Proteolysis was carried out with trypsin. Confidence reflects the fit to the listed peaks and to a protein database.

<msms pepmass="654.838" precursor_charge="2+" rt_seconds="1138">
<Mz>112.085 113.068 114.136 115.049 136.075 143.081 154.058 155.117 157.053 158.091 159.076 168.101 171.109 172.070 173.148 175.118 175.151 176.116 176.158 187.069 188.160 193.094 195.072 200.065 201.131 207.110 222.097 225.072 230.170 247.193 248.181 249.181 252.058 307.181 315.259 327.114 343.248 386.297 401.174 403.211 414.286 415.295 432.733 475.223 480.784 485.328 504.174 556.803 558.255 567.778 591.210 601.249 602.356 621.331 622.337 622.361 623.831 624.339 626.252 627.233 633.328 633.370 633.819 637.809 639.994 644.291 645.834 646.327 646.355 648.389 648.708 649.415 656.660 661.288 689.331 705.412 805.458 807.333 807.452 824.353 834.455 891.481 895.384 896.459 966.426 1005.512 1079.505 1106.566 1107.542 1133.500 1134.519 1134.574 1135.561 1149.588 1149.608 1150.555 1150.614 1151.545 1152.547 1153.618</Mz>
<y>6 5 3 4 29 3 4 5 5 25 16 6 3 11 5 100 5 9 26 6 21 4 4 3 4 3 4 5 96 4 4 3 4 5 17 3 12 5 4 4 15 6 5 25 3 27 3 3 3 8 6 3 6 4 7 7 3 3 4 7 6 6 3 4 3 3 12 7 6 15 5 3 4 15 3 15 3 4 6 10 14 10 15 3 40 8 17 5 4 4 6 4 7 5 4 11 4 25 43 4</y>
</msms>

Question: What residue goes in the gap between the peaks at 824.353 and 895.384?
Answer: Taking the difference yields 71.031, in agreement with alanine (A), residue mass 71.037.

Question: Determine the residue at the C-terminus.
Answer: R, arginine.

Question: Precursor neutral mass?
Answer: M = (m/z − 1.00728) × 2 = 1307.661 Da.

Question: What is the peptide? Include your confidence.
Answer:
#1 (+229.16)-IAAYGEGNER (99%)

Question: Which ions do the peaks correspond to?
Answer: 136.075: Imm-Y, 143.081: int(AA), 158.091: y1-NH3, 159.076: int(GE-CO), 172.070: int(GN), 175.118: y1, 187.069: int(GE), 230.170: intact tag, 315.259: a1, 343.248: b1, 386.297: a2, 401.174: y3-NH3, 414.286: b2, 475.223: y4, 485.328: b3, 645.834: parent-H2O++, 646.327: parent-NH3++, 648.389: b4, 661.288: y6, 705.412: b5, 807.333: y7-NH3, 824.353: y7, 834.455: b6, 891.481: b7, 895.384: y8, 966.426: y9, 1005.512: b8, 1106.566: a9, 1134.574: b9

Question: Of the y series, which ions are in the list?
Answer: y1, y4, y6, y7, y8 and y9.

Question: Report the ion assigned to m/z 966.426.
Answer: m/z 966.426 is assigned as y9, that is, the last 9 residues (AAYGEGNER), charge 1+.

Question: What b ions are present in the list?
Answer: b1, b2, b3, b4, b5, b6, b7, b8 and b9.